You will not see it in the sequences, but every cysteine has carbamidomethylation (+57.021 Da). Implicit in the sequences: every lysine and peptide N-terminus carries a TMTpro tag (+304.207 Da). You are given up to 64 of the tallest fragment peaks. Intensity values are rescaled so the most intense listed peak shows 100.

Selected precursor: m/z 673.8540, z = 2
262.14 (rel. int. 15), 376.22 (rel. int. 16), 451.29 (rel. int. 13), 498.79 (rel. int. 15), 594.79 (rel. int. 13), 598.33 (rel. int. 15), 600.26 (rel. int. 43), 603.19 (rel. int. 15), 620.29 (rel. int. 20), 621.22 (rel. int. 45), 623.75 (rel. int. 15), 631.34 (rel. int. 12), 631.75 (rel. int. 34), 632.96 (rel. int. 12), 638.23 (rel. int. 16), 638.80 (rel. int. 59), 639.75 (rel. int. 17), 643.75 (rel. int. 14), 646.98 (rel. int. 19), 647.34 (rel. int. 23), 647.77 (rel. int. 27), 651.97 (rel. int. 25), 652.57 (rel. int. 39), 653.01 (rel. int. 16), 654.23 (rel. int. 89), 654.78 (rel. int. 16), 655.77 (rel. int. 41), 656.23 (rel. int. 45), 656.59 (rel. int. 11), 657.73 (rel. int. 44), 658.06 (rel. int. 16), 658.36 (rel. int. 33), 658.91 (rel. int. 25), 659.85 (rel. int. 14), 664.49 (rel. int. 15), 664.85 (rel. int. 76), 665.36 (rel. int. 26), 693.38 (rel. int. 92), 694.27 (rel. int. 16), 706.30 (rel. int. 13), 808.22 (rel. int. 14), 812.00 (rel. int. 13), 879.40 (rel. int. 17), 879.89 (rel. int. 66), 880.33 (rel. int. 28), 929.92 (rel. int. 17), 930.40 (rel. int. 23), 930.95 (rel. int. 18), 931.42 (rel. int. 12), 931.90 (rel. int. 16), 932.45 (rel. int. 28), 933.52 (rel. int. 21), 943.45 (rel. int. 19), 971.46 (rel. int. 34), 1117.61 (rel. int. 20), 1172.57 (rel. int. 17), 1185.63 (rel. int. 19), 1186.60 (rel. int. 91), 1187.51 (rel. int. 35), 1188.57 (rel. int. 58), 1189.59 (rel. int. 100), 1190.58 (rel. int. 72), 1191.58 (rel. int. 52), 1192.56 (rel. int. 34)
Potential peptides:
#1 AYDFAATGAR, strong
Formula: C54[13C]7H92N14[15N]2O18 | Mass error: -1.2 ppm | Matched intensity: 19% | Bonds covered: 5 of 9 | Residues the ladder does not order: F4-A6, T7-A9
Labelled peaks: 376.22 b1, 654.23 b3, 664.85 parent-H2O++, 693.38 y7, 694.27 y7 isotope, 808.22 y8, 943.45 b6, 971.46 y9, 1172.57 b9

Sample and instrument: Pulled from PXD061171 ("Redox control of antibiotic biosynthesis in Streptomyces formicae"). Sample organism: Streptomyces formicae. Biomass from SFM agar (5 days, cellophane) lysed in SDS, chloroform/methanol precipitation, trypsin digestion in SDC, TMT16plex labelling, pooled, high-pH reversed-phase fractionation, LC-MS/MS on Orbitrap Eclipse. Recorded for this sample: material: whole-cell biomass; medium: SFM agar; time: 5 days growth. The proteins were cleaved with trypsin. The instrument was Orbitrap Eclipse, and the fragmentation method was CID. Fragment tolerance: 0.5 m/z.